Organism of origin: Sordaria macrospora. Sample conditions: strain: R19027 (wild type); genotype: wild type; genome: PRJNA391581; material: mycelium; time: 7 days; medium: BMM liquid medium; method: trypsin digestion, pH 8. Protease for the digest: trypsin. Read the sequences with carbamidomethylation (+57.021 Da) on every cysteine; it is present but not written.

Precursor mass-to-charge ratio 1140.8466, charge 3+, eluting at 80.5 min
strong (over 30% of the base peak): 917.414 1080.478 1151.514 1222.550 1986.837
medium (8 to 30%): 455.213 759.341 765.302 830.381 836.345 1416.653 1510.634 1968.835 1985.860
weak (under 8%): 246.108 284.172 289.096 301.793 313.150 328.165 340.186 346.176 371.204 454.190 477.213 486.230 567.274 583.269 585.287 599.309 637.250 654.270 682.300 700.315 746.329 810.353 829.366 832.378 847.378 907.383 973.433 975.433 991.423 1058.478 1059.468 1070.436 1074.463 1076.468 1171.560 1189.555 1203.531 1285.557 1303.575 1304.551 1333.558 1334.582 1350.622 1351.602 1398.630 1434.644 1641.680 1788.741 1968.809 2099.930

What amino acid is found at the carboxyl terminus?
Lysine (K).

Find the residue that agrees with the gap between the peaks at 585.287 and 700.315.
Difference 115.028, in line with aspartate (D) (residue mass 115.027).

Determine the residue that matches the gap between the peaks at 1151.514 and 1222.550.
The residue matching the gap of 71.036 is alanine (A), residue mass 71.037.

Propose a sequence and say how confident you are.
SGTPELDQYTQTIPTFMCQAAYSACIDSHK
Confidence in the match: 99%

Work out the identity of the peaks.
b3 at 246.108, y2 at 284.172, internal CQ at 289.096, internal PTF-H2O at 328.165, internal PEL at 340.186, internal PTF at 346.176, y3 at 371.204, b5-H2O at 454.190, internal PELD at 455.213, internal PTFM at 477.213, y4 at 486.230, b6-H2O at 567.274, internal PELDQ at 583.269, b6 at 585.287, y5 at 599.309, internal PTFMC at 637.250, b7-H2O at 682.300, b7 at 700.315, internal PELDQY at 746.329, y6 at 759.341, internal PTFMCQ at 765.302, b8-H2O at 810.353, y7 at 830.381, y8 at 917.414, b9-H2O at 973.433, b9 at 991.423, b10-H2O at 1074.463, y9 at 1080.478, y10 at 1151.514, y11 at 1222.550, b12-H2O at 1303.575, b12-NH3 at 1304.551, y12 at 1350.622, b13-H2O at 1416.653, y13 at 1510.634, y14 at 1641.680, y15 at 1788.741, y17-H2O at 1968.835, y17 at 1986.837, y18 at 2099.930

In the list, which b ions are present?
b3, b6, b7 and b9.

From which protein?
DUF7707 domain-containing protein (SMACR_04937, A0A8S8ZJC3), residues 77 to 106.

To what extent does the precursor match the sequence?
Theoretical m/z = 1140.8442, thus error = +2.1 ppm.

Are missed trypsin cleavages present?
None.